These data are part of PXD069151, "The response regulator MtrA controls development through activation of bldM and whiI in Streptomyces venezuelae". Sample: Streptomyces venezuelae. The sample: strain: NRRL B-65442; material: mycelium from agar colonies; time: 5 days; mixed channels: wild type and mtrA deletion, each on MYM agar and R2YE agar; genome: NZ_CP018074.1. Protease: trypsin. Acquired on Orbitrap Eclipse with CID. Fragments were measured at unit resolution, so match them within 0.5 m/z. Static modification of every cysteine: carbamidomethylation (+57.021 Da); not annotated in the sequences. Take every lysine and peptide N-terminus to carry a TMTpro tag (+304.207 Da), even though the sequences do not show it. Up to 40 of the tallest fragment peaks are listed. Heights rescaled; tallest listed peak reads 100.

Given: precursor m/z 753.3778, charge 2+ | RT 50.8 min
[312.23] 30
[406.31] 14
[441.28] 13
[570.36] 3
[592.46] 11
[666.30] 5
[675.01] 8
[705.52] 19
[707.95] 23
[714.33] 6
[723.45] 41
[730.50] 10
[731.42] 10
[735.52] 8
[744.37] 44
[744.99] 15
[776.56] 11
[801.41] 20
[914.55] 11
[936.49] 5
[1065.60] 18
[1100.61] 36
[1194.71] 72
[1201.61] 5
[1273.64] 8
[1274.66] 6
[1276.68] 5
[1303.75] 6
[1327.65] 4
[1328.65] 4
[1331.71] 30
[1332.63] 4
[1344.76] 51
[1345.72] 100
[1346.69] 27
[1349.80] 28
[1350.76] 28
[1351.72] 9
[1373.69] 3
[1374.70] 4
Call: TWLACEEHR (99%)
Mods: only the fixed ones
Elemental formula: C59[13C]7H101N17[15N]2O19S
Mass error: -0.5 ppm
Intensity explained: 47%
Cleavages seen: 8 of 8
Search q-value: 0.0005
Observed mass: 1504.741 Da
Assignments: 1194.71 = b7 | 744.37 = parent-H2O++ | 1100.61 = y8 | 1331.71 = b8 | 312.23 = y2 | 801.41 = y6 | 705.52 = b3 | 1065.60 = b6 | 406.31 = b1 | 441.28 = y3 | 776.56 = b4 | 592.46 = b2 | 914.55 = y7 | 730.50 = y5 | 1303.75 = a8 | 936.49 = b5 | 1332.63 = b8 M+1 | 570.36 = y4